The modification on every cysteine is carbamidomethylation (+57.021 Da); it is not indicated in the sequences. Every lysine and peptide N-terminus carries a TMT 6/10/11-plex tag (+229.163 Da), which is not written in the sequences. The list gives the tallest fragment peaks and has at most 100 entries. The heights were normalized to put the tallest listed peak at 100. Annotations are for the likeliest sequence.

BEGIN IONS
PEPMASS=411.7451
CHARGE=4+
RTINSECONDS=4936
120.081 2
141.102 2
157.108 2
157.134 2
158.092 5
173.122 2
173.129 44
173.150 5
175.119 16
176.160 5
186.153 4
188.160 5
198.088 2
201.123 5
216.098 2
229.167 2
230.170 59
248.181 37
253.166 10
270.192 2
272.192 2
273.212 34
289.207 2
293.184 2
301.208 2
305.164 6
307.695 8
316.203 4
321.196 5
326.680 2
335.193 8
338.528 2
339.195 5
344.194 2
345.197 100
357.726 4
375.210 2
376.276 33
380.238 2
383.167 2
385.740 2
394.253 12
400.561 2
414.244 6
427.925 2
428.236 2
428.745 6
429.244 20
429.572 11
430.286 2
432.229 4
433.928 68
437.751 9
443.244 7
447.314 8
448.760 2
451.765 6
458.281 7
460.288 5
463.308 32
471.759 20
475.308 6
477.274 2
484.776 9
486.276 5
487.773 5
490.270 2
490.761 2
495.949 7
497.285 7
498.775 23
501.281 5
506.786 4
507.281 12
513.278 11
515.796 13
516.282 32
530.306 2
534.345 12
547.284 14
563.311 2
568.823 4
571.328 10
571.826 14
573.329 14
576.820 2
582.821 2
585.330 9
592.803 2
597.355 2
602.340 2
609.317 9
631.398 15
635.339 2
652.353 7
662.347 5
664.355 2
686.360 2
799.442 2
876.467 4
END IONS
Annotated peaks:
y1 +K: 376.276
y2 +S: 463.308
y3 +A: 534.345
y4 +P: 631.398
y4(2+): 316.203
y5(2+) +R: 394.253
y6(2+) +D: 451.765
y7(2+) +Q: 515.796
y9(3+) +LR: 433.928
b1 +D: 345.197
b2 +L: 458.281
b3(2+) +R: 307.695
b6(3+) +QDR: 338.528
y5-NH3(2+): 385.740
y7-H2O(2+): 506.786
y8-NH3(2+): 585.330
b3-NH3: 597.355
b6-NH3(2+): 498.775
b8-NH3(2+): 582.821
a2: 430.286
LR internal: 270.192
LRQD internal: 513.278
whole tag: 230.170
Rank 1: DLRQDRPASK - very strong
Modified residues: only the fixed ones
Calculated mass: 1642.9520 Da
Cleavage: one end was not made by the enzyme
Stretches of unproven order: none

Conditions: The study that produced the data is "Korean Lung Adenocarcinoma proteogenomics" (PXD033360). The sample derives from Homo sapiens. Recorded for this sample: material: lung tissue; clinical group: never-smoker lung adenocarcinoma without EGFR or ALK alteration; extract: tryptic peptides, high-pH reversed-phase fraction, global proteome; fraction: 18. Proteins were proteolysed with trypsin. The peptide ions were fragmented by HCD; the mass spectrometer was Q Exactive.